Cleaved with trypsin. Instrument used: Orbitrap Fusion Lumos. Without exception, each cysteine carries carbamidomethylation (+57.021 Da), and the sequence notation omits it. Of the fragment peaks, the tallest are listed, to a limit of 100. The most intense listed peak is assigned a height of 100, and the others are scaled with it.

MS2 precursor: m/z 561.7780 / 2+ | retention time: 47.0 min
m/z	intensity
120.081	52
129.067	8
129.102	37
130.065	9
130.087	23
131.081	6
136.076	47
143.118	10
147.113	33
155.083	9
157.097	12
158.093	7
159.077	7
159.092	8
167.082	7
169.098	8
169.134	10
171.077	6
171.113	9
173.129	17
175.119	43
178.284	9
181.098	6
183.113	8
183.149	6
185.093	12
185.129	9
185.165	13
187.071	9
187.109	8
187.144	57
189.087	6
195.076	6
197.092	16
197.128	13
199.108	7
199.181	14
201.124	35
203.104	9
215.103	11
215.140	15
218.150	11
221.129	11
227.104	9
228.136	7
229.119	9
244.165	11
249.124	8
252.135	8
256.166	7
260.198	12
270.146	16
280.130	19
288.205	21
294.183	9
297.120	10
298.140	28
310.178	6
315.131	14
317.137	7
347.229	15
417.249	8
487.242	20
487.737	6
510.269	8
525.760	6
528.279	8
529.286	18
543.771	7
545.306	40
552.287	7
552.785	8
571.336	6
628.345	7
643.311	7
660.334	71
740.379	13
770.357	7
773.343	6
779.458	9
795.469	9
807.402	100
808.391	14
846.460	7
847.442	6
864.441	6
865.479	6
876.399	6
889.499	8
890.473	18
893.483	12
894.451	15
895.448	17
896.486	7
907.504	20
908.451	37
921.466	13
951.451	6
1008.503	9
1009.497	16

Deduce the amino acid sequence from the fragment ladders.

Precursor (2+) at m/z 561.7780: neutral mass 1121.541 Da.

From a start of water plus a proton (19.018), the y ions read from the C-terminal end:
y1 175.119: +156.101 = R
y2 288.205: +113.086 = L/I
y3 417.249: +129.044 = E
y4 545.306: +128.057 = Q
y5 660.334: +115.028 = D
y6 807.402: +147.068 = F
y7 908.451: +101.049 = T
y8 1009.497: +101.046 = T
Gap from the last y ion to MH+: 113.05 = A with the terminal +42.01

The match is [Acetyl]-ATTFDQELR (calculated mass 1121.535 Da). These steps cannot tell L from I.

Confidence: 99%
Annotation:
| m/z | ion |
|---|---|
| 807.402 | y6 |
| 660.334 | y5 |
| 120.081 | immonium F |
| 175.119 | y1 |
| 545.306 | y4 |
| 908.451 | y7 |
| 298.140 | b3-H2O |
| 288.205 | y2 |
| 197.092 | b2-H2O |
| 1009.497 | y8 |
| 215.103 | b2 |
| 528.279 | y4-NH3 |
| 417.249 | y3 |
| 187.109 | a2 |
| 643.311 | y5-NH3 |
| 158.093 | y1-NH3 |